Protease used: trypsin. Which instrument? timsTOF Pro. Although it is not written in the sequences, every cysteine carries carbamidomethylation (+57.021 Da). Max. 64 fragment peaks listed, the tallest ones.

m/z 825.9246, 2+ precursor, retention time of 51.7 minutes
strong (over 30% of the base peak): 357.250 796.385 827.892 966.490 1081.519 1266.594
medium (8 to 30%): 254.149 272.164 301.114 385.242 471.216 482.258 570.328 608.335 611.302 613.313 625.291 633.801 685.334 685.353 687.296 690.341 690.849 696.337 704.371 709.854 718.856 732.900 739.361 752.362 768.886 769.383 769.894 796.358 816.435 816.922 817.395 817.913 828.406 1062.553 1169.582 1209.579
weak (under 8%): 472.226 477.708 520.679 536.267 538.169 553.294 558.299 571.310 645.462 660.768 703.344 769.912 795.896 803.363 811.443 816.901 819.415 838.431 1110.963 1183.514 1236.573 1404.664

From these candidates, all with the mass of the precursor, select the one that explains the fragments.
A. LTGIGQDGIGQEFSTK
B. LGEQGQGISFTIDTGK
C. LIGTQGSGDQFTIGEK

(A)
b and y ions that find a matching peak: 17 for A, 1 for B and 6 for C.

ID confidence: 99%
Explained peaks:
b3-H2O 254.149
b3 272.164
internal-GQD 301.114
a4 357.250
b4 385.242
y4 482.258
b6-NH3 553.294
b6 570.328
y5 611.302
y12-NH3++ 625.291
y12++ 633.801
b7 685.353
y13++ 690.341
y14-H2O++ 709.854
y14++ 718.856
y6 739.361
y15++ 769.383
y7 796.385
prec-H2O++ 816.922
prec-NH3++ 817.395
b9-NH3 838.431
y9 966.490
y10 1081.519
b12 1169.582
y11 1209.579
y12 1266.594